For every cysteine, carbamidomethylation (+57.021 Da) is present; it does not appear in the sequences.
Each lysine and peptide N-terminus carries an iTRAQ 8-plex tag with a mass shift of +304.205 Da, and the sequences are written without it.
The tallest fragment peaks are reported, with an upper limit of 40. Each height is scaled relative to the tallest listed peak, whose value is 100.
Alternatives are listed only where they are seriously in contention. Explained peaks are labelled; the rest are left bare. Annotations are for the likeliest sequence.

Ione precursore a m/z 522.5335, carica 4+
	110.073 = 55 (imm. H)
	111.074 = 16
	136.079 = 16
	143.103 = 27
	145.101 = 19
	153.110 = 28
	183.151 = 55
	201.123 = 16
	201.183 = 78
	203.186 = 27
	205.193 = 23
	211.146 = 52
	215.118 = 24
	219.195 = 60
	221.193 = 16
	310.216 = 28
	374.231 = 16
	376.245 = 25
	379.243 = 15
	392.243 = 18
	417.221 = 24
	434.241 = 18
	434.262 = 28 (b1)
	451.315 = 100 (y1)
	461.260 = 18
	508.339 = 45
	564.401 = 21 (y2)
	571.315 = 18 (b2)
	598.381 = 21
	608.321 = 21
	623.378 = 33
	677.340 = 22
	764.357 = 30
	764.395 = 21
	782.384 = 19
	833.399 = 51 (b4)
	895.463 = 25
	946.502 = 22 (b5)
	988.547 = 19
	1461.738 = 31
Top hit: EHFDLAMPMFLK (confidence 0.99)
Monoisotopic mass: 2086.1205 Da | Precursor mass error: -7.5 ppm | Share of listed intensity explained: 25% | Backbone bonds with an ion: 6 of 11 | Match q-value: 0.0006 | Observed mass: 2086.105 Da | Order taken from the database: F3-D4, A6-F10

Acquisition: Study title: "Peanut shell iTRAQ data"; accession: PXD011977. The sample material stems from Arachis hypogaea. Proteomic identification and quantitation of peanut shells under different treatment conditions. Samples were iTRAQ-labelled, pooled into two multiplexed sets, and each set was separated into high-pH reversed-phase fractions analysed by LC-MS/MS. Experimental condition: run type: fraction series; material: shell; extract: high-pH reversed-phase peptide fraction; itraq channels: mixed treatment conditions. Proteolysis was carried out with trypsin. Measurements were performed with TripleTOF 5600 as the instrument.